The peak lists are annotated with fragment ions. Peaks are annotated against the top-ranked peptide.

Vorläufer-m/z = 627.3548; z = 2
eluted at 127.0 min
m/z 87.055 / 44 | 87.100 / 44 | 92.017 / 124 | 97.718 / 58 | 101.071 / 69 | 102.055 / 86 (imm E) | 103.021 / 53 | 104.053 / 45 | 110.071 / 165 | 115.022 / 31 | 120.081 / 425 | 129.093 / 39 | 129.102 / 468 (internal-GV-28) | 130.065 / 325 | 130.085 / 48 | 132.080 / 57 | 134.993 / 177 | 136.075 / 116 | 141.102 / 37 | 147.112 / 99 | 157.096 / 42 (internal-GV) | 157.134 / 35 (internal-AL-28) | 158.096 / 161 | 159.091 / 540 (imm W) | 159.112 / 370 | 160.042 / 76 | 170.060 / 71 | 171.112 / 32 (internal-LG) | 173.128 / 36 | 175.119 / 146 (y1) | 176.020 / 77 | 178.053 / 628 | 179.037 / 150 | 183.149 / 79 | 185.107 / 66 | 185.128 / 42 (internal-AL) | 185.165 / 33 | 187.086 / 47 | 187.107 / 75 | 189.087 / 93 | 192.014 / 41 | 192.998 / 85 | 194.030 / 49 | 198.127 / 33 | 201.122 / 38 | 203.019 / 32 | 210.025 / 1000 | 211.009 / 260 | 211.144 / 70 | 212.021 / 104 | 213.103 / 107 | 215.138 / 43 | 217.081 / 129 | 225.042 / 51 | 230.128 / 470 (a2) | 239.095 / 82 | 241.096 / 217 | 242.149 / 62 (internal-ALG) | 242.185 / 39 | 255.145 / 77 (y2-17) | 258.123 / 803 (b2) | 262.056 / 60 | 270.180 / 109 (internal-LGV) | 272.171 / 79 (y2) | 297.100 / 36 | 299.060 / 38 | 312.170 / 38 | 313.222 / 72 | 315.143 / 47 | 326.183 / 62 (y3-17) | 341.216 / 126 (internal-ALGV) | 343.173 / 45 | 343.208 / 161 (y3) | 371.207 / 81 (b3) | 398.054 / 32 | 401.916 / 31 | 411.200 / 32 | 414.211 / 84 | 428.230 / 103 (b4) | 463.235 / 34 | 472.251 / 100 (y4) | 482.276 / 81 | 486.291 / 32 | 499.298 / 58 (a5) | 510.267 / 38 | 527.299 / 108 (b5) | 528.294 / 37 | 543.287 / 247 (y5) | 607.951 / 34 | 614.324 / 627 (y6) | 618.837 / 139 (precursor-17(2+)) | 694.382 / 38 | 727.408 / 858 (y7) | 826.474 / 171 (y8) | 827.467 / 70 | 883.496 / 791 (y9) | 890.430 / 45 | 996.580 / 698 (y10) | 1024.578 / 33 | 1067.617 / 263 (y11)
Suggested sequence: WALGVIAAEAPR, firm
Modifications: none
Chemical formula: C58H92N16O15
Mass error: +1.8 ppm
Matched intensity: 51%
Backbone bonds with an ion: 11 of 11
Protein match: Tripartite motif-containing protein 72 (TRIM72, Q6ZMU5)
Location: 357-368
Neutral mass: 1252.695 Da
Order not fixed by the main ion series: none

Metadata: Species in the dataset: Homo sapiens and Mus musculus. Peptides were produced with trypsin as the protease. The data come from Q Exactive.